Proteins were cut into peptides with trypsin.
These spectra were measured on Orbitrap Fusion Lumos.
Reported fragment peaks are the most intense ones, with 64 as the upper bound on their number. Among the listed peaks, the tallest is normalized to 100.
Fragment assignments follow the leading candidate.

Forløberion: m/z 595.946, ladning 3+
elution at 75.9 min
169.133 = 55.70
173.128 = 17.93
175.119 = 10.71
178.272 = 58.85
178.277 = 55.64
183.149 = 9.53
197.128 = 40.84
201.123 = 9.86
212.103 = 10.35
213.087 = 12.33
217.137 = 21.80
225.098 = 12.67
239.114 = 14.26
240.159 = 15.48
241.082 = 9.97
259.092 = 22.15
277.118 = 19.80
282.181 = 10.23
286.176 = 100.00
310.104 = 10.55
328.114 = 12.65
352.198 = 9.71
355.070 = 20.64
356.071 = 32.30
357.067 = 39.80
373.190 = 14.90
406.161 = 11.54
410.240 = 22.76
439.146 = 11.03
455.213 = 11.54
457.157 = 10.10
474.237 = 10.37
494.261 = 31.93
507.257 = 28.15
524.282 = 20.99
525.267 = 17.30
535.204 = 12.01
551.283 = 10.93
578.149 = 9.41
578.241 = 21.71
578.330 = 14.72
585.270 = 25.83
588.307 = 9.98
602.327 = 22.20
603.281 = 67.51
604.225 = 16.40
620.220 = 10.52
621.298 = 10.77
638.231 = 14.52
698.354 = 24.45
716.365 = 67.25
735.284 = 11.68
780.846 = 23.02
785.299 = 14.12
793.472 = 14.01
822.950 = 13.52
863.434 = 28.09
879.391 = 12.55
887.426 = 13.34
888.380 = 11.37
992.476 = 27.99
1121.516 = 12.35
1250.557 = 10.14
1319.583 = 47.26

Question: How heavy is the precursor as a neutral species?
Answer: The calculation (m/z − 1.00728) × 3 returns 1784.816 Da.

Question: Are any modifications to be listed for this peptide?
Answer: No, nothing to report.

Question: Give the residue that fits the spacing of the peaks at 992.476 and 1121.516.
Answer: Gap: 129.040 | Match: glutamate (E) | Residue mass: 129.043

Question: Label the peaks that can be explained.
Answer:
y(3)	286.176
b(3)	373.190
b(4)	474.237
b(5)	603.281
b(6)	716.365
b(7)	863.434
b(8)	992.476
b(9)	1121.516
b(10)	1250.557
b(5)-H2O	585.270
b(6)-H2O	698.354
b(11)-H2O	1319.583
a(2)	217.137
int. FEE	406.161
int. FEEE	535.204

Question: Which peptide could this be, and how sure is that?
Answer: LMQTEIFEEESYPVA
Match probability: 99%

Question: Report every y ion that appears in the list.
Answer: y3.

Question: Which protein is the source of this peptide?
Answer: DNA replication licensing factor MCM3 (MCM3, P24279), residues 913 to 927.

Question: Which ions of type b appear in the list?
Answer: b3, b4, b5, b6, b7, b8, b9 and b10.